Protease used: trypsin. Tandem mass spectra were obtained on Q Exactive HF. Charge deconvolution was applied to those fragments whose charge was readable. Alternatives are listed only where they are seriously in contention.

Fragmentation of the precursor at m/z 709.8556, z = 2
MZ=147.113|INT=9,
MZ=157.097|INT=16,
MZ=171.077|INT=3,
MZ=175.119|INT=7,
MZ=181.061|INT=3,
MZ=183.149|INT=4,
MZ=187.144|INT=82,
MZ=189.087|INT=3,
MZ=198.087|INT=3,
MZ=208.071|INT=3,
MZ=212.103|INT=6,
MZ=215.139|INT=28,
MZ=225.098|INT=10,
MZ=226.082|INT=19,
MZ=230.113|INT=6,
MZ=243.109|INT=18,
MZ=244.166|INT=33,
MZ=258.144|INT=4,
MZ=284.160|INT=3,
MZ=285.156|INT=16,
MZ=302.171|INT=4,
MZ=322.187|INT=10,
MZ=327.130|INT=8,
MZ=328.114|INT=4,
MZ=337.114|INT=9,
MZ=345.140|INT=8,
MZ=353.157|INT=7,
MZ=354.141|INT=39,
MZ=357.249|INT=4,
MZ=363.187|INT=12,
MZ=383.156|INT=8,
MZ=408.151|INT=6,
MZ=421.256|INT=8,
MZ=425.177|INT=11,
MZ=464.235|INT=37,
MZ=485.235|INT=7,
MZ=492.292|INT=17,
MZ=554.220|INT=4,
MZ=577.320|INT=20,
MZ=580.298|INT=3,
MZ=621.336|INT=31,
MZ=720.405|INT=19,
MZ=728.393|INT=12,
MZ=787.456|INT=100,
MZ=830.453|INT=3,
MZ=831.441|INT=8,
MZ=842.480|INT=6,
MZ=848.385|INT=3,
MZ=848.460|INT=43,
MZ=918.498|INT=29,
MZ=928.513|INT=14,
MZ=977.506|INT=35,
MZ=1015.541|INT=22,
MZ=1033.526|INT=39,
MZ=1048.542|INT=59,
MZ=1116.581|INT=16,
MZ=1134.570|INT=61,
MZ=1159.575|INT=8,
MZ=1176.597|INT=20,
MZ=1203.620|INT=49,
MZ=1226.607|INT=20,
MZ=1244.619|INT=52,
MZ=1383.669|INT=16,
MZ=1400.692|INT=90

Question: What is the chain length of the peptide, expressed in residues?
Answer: 12 amino acid residues.

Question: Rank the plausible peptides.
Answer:
1. QNQAEQVEAVFR - firm, 99%

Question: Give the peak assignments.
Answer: 175.12 [y1+] | 322.19 [y2+] | 421.26 [y3+] | 492.29 [y4+] | 621.34 [y5+] | 720.41 [y6+] | 848.46 [y7+] | 977.51 [y8+] | 1048.54 [y9+] | 1176.60 [y10+] | 243.11 [b2+] | 830.45 [y7-H2O+] | 831.44 [y7-NH3+] | 1159.58 [y10-NH3+] | 225.10 [b2-H2O+] | 226.08 [b2-NH3+] | 353.16 [b3-H2O+] | 354.14 [b3-NH3+] | 425.18 [b4-NH3+] | 554.22 [b5-NH3+]